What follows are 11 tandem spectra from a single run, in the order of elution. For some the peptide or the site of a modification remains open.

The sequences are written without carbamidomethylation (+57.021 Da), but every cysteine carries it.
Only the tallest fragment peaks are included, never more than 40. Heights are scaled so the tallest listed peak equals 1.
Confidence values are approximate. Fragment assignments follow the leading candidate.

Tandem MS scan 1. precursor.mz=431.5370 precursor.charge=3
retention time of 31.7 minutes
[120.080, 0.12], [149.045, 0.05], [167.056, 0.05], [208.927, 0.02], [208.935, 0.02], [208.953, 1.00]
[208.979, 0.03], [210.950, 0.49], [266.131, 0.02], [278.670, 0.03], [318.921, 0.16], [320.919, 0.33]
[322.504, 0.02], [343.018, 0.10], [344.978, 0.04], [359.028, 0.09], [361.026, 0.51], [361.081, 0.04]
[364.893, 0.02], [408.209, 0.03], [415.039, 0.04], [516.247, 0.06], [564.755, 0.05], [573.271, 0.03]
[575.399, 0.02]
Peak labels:
ion	m/z
immonium F	120.080
y4 2+	278.670
y7 2+	408.209
y9 2+	516.247
y10-NH3 2+	564.755
y10 2+	573.271
Match: FNSESGDRPQR - likely

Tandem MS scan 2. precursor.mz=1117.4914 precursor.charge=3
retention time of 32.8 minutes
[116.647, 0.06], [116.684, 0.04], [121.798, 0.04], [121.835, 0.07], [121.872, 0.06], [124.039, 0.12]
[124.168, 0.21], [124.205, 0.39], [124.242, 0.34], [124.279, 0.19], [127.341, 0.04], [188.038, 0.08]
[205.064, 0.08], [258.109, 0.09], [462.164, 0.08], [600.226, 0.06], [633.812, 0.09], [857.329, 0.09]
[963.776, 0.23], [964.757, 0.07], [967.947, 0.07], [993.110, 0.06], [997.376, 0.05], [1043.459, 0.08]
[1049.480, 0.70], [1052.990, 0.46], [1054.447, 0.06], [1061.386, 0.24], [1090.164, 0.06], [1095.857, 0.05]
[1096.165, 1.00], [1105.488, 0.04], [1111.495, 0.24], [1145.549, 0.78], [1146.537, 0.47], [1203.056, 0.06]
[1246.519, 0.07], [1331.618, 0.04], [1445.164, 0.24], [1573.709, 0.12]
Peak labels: none
Match: no reliable match

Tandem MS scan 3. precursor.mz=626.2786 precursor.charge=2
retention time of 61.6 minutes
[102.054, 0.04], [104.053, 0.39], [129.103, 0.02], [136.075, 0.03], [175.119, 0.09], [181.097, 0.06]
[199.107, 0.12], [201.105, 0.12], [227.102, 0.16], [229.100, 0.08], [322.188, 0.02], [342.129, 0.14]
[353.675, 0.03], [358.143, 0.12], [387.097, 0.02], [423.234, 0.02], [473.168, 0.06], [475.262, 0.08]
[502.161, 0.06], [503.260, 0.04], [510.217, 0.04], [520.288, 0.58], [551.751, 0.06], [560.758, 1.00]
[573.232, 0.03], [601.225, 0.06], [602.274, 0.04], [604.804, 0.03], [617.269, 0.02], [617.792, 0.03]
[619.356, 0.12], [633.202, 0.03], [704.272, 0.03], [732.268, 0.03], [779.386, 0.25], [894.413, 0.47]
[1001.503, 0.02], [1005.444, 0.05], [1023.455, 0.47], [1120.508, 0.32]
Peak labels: none
Match: no peptide assigned

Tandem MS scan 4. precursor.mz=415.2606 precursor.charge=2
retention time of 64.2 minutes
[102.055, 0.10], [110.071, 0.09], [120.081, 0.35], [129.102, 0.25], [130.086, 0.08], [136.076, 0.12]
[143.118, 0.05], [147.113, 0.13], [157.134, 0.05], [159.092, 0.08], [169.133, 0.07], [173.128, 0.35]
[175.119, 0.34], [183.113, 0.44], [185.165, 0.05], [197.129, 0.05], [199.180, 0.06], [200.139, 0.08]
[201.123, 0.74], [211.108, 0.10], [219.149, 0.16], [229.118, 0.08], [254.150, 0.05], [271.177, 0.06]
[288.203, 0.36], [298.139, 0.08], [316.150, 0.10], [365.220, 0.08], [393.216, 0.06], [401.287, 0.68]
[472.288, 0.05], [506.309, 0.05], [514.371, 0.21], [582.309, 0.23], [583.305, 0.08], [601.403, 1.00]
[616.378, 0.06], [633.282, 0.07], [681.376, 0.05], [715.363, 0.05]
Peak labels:
ion	m/z
a1	102.055
y1	175.119
a2	201.123
b2-H2O	211.108
b2	229.118
y2-NH3	271.177
y2	288.203
b3-H2O	298.139
b3	316.150
y3	401.287
y4	514.371
y5	601.403
Match: EVSLILR - likely

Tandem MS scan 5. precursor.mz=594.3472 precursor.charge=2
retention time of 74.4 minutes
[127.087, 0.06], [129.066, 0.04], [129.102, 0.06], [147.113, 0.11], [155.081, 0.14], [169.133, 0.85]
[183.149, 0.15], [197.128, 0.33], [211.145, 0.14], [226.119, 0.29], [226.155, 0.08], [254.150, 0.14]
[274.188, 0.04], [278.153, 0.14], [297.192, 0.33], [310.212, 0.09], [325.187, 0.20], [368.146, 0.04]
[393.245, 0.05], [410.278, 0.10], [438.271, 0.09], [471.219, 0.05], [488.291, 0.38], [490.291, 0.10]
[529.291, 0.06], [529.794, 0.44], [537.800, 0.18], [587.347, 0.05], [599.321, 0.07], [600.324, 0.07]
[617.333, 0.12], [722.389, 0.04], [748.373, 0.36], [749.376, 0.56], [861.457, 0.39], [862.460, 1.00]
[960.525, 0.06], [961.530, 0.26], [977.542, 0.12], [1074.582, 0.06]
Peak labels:
ion	m/z
a2	183.149
b2	211.145
y2	274.188
a4	410.278
b4	438.271
y9-NH3 2+	529.291
y9 2+	537.800
y5	587.347
y8-NH3	960.525
y8	977.542
y9	1074.582
Match: IPLNYIAEVR - likely
Probably co-isolated: AGPVLMEPIMK/2 at m/z 593.32, with b2 129.066, y1 147.113, b3 226.119, y2 278.153, b4 325.187, y4 488.291, y5 617.333, y6 748.373, y7 861.457

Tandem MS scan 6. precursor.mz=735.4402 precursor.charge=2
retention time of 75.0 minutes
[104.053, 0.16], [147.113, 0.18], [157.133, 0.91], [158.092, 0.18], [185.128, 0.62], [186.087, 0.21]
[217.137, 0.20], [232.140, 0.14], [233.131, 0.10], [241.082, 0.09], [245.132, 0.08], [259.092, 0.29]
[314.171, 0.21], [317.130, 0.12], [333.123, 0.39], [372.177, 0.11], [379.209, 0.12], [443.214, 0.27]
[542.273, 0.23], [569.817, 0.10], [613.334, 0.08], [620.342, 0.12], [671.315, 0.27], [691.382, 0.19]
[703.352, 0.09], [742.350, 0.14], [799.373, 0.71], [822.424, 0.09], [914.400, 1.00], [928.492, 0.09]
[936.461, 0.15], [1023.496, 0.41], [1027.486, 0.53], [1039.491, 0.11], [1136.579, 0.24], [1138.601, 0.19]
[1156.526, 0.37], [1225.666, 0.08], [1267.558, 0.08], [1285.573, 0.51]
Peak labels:
ion	m/z
y1	147.113
Match: VAVITGAGGVLGGSIAK - possible
Probably co-isolated: AIEELDGAEYFGR/2 at m/z 735.35, with b2 185.128, y2 232.140, b3 314.171, y3 379.209, b4 443.214, y4 542.273, y5 671.315, y6 742.350, y7 799.373, y8 914.400, y9 1027.486, y10 1156.526, y11 1285.573

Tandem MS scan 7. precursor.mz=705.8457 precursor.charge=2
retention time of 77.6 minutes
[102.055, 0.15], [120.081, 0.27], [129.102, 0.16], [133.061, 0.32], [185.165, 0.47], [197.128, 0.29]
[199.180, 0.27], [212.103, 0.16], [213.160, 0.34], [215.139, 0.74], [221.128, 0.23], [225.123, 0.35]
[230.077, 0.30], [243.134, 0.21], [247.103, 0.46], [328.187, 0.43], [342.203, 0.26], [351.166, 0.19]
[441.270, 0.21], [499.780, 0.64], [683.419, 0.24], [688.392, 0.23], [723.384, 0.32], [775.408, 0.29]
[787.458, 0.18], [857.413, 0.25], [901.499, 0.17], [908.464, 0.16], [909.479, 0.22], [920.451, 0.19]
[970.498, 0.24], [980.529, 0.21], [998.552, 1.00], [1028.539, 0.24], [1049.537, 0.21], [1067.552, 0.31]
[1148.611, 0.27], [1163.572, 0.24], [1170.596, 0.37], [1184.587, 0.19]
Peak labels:
ion	m/z
a1	102.055
immonium F	120.081
y1-H2O	129.102
a2	215.139
b2-H2O	225.123
b2	243.134
y6	723.384
y8	908.464
Match: EIEMGQPNAFFK - possible

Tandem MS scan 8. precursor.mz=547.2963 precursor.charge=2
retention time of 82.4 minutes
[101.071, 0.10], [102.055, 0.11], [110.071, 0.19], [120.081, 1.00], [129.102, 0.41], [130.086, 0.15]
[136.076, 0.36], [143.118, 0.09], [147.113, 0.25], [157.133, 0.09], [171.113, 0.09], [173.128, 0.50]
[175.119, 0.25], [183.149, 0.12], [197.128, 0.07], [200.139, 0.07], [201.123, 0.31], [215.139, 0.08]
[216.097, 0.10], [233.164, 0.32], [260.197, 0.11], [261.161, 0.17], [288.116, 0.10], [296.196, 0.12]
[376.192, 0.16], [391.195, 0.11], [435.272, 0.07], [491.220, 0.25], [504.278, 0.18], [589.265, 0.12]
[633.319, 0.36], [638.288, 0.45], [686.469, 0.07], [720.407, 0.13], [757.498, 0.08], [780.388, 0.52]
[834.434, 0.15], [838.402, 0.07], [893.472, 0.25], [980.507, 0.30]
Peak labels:
ion	m/z
immonium E	102.055
immonium F	120.081
a2	173.128
y1	175.119
b2	201.123
int. LF-CO	233.164
int. LF	261.161
b3-H2O	296.196
y3	391.195
y4	504.278
y5	633.319
y6	780.388
y7	893.472
y8	980.507
Match: LSLFELSER - confident
Theoretical neutral mass: 1092.5815 Da
Residues the ladder does not order: S7-E8

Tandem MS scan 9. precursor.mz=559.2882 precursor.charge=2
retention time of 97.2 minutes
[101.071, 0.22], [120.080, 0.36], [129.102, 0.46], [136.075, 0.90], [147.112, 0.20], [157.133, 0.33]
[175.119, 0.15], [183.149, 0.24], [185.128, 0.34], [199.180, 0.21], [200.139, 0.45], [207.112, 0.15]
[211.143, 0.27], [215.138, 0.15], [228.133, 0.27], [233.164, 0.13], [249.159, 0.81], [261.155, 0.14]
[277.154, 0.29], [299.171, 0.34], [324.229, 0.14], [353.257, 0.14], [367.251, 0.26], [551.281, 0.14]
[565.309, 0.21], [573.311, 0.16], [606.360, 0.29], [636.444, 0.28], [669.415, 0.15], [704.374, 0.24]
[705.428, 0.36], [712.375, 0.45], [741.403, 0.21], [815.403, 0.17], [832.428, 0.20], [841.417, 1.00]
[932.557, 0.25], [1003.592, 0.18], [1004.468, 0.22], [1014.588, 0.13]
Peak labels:
ion	m/z
immonium Q	101.071
immonium F	120.080
immonium Y	136.075
y1	175.119
a2	249.159
b2	277.154
y4	565.309
y5	712.375
y6	841.417
Match: LYEFYQVR - probable
Theoretical neutral mass: 1116.5604 Da
Residues the ladder does not order: L1-Y2, Y5-V7
Probably co-isolated: IANLVAFLQK/2 at m/z 558.84, with y1 147.112, b2 185.128, b3 299.171, y5 606.360, y6 705.428, y8 932.557, y9 1003.592

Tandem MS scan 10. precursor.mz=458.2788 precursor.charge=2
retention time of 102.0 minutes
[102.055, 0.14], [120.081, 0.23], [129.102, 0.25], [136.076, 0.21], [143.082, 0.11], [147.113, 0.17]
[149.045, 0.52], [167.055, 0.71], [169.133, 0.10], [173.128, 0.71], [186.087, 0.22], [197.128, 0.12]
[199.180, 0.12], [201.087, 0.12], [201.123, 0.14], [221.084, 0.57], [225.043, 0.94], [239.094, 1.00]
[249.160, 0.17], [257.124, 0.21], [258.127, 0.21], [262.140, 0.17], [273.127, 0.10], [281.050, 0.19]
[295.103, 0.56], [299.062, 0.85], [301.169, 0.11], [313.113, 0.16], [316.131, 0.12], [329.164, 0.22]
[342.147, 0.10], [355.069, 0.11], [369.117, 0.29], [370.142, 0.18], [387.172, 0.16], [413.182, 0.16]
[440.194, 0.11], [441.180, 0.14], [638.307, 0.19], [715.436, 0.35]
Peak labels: none
Match: no peptide assigned

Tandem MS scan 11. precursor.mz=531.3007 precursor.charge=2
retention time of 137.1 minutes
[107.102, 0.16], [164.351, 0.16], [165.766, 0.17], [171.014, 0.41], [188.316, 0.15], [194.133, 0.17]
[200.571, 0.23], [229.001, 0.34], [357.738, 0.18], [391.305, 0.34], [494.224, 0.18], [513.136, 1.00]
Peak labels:
ion	m/z
y4	494.224
Match: KILNVSEMK - possible

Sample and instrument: Digested with trypsin. Run on Orbitrap Exploris 480, fragmented with HCD.